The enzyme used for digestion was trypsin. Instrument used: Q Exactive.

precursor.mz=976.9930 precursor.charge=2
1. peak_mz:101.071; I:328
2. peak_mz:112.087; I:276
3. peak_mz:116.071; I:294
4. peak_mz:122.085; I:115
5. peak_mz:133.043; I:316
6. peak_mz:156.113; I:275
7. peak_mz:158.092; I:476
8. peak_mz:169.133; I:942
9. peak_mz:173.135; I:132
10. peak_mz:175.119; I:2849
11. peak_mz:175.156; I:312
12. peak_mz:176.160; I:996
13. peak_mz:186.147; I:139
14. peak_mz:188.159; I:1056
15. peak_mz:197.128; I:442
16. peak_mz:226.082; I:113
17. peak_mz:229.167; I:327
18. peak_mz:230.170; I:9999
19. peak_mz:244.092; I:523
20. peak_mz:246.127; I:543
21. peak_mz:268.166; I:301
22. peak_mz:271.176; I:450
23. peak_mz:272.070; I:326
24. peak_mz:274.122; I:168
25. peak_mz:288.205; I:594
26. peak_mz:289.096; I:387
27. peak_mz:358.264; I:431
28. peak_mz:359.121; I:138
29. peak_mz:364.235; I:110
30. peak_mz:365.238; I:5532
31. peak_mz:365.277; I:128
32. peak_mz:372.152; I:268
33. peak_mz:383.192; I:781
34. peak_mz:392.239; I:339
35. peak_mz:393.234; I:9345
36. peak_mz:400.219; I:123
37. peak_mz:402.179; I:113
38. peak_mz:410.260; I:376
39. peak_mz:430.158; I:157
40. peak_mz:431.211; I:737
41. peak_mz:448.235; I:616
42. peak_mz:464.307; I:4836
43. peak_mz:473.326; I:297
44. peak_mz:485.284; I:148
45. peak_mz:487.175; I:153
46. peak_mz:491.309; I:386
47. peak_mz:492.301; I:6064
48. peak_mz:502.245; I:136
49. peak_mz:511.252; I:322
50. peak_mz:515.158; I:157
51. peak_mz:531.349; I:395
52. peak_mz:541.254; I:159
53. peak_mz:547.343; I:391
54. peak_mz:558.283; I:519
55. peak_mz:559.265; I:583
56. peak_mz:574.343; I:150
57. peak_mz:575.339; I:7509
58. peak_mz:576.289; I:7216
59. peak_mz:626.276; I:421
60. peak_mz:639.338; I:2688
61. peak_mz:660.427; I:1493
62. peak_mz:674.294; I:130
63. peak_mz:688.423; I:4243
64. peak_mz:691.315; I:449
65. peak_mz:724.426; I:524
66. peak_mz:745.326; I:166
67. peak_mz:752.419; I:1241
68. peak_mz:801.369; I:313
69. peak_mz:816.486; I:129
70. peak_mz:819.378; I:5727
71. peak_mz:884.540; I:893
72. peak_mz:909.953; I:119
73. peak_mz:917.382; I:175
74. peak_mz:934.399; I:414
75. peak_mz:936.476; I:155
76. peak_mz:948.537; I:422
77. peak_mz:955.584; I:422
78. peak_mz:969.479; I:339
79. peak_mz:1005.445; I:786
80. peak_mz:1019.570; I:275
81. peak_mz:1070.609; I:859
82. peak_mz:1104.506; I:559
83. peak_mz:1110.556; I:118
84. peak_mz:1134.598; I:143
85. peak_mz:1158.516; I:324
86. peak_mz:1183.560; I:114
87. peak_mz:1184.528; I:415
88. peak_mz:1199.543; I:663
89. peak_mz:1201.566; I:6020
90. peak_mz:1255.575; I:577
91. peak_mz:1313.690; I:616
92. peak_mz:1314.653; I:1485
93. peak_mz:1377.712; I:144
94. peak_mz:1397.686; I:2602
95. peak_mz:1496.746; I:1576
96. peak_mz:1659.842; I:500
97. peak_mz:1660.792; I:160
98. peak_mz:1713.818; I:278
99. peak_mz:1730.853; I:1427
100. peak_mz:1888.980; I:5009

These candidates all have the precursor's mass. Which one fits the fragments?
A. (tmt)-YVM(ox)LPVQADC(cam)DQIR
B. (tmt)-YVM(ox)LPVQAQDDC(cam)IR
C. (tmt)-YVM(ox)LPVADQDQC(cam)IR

C, peptide (tmt)-YVM(ox)LPVADQDQC(cam)IR. b and y ions matched: 12 for A, 12 for B and 19 for C.

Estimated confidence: high
Explained peaks:
| m/z | ion |
|---|---|
| 101.071 | Imm-Q |
| 112.087 | Imm-R-17 |
| 133.043 | Imm-C(cam) |
| 158.092 | y1-17 |
| 169.133 | int. PV-28 |
| 175.119 | y1 |
| 197.128 | int. PV |
| 230.170 | intact tag |
| 244.092 | int. DQ |
| 246.127 | int. C(cam)I-28 |
| 268.166 | int. PVA |
| 271.176 | y2-17 |
| 274.122 | int. C(cam)I |
| 288.205 | y2 |
| 289.096 | int. QC(cam) |
| 359.121 | int. DQD |
| 365.238 | a1 |
| 372.152 | int. QDQ |
| 383.192 | int. PVAD |
| 393.234 | b1 |
| 402.179 | int. QC(cam)I |
| 430.158 | int. ADQD |
| 431.211 | y3-17 |
| 448.235 | y3 |
| 464.307 | a2 |
| 487.175 | int. DQDQ |
| 492.301 | b2 |
| 511.252 | int. PVADQ |
| 558.283 | y4-18 |
| 559.265 | y4-17 |
| 575.339 | b3-64 |
| 576.289 | y4 |
| 626.276 | int. PVADQD |
| 639.338 | b3 |
| 674.294 | y5-17 |
| 688.423 | b4-64 |
| 691.315 | y5 |
| 724.426 | a4 |
| 752.419 | b4 |
| 801.369 | y6-18 |
| 819.378 | y6 |
| 884.540 | b6-64 |
| 917.382 | y7-17 |
| 934.399 | y7 |
| 948.537 | b6 |
| 955.584 | b7-64 |
| 1005.445 | y8 |
| 1019.570 | b7 |
| 1070.609 | b8-64 |
| 1104.506 | y9 |
| 1134.598 | b8 |
| 1183.560 | y10-18 |
| 1184.528 | y10-17 |
| 1201.566 | y10 |
| 1313.690 | b10-64 |
| 1314.653 | y11 |
| 1377.712 | b10 |
| 1397.686 | y12-64 |
| 1496.746 | y13-64 |